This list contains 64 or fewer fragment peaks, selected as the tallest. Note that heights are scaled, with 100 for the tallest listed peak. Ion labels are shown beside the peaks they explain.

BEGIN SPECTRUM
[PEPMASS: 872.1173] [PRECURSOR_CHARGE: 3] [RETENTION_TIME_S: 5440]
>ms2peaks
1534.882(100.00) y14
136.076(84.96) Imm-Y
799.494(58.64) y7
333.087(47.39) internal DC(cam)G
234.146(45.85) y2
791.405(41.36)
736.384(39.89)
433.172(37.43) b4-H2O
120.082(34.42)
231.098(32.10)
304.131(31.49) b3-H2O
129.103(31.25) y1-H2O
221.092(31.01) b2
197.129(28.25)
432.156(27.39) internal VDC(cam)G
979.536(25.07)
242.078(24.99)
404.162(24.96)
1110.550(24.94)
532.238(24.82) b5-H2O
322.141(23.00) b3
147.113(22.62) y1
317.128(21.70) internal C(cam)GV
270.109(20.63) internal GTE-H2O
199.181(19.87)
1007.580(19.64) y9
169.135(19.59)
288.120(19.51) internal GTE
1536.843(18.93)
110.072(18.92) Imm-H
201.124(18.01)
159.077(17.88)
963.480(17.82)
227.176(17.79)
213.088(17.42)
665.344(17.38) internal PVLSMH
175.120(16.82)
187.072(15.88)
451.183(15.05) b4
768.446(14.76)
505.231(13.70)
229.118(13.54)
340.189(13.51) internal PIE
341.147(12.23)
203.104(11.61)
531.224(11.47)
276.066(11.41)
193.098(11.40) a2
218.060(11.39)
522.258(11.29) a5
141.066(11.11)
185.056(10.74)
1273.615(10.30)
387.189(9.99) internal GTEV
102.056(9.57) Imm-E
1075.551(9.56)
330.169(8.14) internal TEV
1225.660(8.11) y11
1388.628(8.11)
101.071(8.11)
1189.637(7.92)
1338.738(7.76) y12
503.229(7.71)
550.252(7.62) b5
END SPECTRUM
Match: YGTEVVDC(cam)GVPVLSMHAPIELISK
Estimated confidence: high, 90%
Formula: C116H188N28O36S2
Precursor mass error: +4.5 ppm
Matched intensity: 56%
Stretches of unproven order: Y1-G2, V6-V10, P11-V12, S14-M15, H16-A17, P18-I22

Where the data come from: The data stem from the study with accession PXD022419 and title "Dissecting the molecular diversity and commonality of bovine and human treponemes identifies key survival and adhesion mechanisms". Conditions of this sample: organism: Treponema sp. T19; material: cell pellet. Proteolysis: trypsin. Spectrometer: Q Exactive.